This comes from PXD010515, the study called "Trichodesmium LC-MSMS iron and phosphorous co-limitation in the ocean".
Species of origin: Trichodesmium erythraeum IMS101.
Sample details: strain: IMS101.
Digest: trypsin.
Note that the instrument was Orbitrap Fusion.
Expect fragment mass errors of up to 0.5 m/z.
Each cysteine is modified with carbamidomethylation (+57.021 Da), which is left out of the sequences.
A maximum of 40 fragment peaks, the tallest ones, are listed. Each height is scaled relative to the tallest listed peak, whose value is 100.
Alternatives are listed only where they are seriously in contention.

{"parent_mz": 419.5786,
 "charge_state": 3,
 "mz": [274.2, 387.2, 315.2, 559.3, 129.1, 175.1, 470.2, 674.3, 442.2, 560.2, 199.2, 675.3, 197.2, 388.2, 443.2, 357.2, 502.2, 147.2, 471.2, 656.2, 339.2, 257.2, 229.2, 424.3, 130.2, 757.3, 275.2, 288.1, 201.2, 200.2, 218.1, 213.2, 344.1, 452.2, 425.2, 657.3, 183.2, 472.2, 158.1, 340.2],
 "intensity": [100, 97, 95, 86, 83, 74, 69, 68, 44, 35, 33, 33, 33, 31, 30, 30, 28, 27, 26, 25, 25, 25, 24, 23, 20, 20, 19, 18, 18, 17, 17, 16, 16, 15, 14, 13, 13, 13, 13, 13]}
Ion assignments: 175.1 y1, 274.2 y2, 387.2 y3, 502.2 y4, 559.3 y5, 674.3 y6, 357.2 b3, 470.2 b4, 257.2 y2-NH3, 656.2 y6-H2O, 339.2 b3-H2O, 452.2 b4-H2O, 388.2 y3 isotope, 471.2 b4 isotope, 560.2 y5 isotope, 657.3 y6-H2O isotope, 675.3 y6 isotope
Candidates, best first: {"KVEILDGDIVR": "confident"}
Elemental formula: C55H97N15O18; Cleavages seen: 8 of 10; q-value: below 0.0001; Species: Trichodesmium erythraeum; Neutral mass: 1255.714 Da; Order not fixed by the main ion series: K1-E3